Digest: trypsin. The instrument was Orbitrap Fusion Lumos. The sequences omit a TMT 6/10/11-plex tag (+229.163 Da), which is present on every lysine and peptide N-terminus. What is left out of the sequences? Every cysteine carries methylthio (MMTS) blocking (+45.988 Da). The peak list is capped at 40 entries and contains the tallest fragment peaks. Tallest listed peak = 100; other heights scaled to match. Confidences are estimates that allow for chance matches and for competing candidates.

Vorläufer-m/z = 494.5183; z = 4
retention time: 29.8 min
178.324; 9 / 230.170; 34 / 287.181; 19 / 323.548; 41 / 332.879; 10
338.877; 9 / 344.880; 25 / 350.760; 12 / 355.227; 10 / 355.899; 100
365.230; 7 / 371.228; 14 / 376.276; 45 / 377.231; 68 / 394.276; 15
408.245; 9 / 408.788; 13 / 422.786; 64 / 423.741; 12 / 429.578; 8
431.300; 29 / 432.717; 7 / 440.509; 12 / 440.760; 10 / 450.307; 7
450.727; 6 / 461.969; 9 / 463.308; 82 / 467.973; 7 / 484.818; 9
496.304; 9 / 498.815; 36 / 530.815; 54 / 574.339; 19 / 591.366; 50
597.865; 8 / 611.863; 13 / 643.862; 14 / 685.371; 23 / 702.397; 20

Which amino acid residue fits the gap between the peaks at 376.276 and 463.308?
The residue mass of serine (S) is 87.032, which matches the gap of 87.032.

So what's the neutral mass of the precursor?
From (m/z − 1.00728) × 4 we get 1974.044 Da.

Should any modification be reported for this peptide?
Yes: oxidation on M5 and phosphorylation on S6.

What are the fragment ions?
376.276 [y1]; 463.308 [y2]; 591.366 [y3]; 350.760 [b2(2+)]; 394.276 [b3(2+)]; 422.786 [b4(2+)]; 496.304 [b5(2+)]; 574.339 [y3-NH3]; 287.181 [y3-H2O(2+)]; 702.397 [y4-H2O]; 530.815 [b6-H3PO4(2+)]; 643.862 [b8-H3PO4(2+)]; 230.170 [whole tag]

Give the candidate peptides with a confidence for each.
1. LKSGM[Oxidation]S[Phospho]PEQSK: 99%

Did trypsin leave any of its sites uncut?
The chain stayed uncut after K2, which makes 1.

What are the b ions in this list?
b2, b3, b4 and b5.

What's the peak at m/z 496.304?
Peak at m/z 496.304, assigned b5(2+): the first 5 residues (LKSGM), charge 2+.

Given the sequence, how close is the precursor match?
The deviation from the calculated m/z of 494.5189 is -1.2 ppm.